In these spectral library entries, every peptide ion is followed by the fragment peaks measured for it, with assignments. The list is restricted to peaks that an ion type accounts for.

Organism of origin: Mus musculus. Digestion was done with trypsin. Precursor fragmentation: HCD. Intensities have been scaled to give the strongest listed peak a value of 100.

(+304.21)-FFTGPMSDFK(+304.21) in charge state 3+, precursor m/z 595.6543
MZ = 120.081, rel = 27.0, assignment = imm. F
MZ = 155.081, rel = 2.7, assignment = internal GP
MZ = 175.071, rel = 1.4, assignment = internal SD-CO
MZ = 201.106, rel = 6.0, assignment = internal PM-CO
MZ = 203.066, rel = 2.4, assignment = internal SD
MZ = 229.101, rel = 3.6, assignment = internal PM
MZ = 298.122, rel = 2.0, assignment = internal PMS-H2O
MZ = 299.698, rel = 3.5, assignment = y2++
MZ = 305.214, rel = 4.6, assignment = tag ion
MZ = 316.133, rel = 3.0, assignment = internal PMS
MZ = 424.288, rel = 3.0, assignment = a1
MZ = 431.160, rel = 4.8, assignment = internal PMSD
MZ = 451.320, rel = 45.5, assignment = y1
MZ = 452.283, rel = 16.0, assignment = b1
MZ = 505.769, rel = 2.8, assignment = y6-H2O++
MZ = 514.774, rel = 3.6, assignment = y6++
MZ = 571.356, rel = 2.9, assignment = a2
MZ = 598.388, rel = 36.9, assignment = y2
MZ = 599.351, rel = 13.7, assignment = b2
MZ = 672.405, rel = 2.2, assignment = a3
MZ = 682.388, rel = 3.3, assignment = b3-H2O
MZ = 695.407, rel = 1.9, assignment = y3-H2O
MZ = 700.399, rel = 16.4, assignment = b3
MZ = 713.417, rel = 20.1, assignment = y3
MZ = 729.426, rel = 1.4, assignment = a4
MZ = 739.410, rel = 9.0, assignment = b4-H2O
MZ = 757.419, rel = 100.0, assignment = b4
MZ = 782.437, rel = 4.7, assignment = y4-H2O
MZ = 800.447, rel = 29.6, assignment = y4
MZ = 854.474, rel = 1.2, assignment = b5
MZ = 913.477, rel = 2.6, assignment = y5-H2O
MZ = 931.488, rel = 6.8, assignment = y5
MZ = 957.519, rel = 2.2, assignment = a6
MZ = 985.514, rel = 5.5, assignment = b6
MZ = 1072.545, rel = 1.0, assignment = b7
MZ = 1187.572, rel = 7.4, assignment = b8
Reliability: secure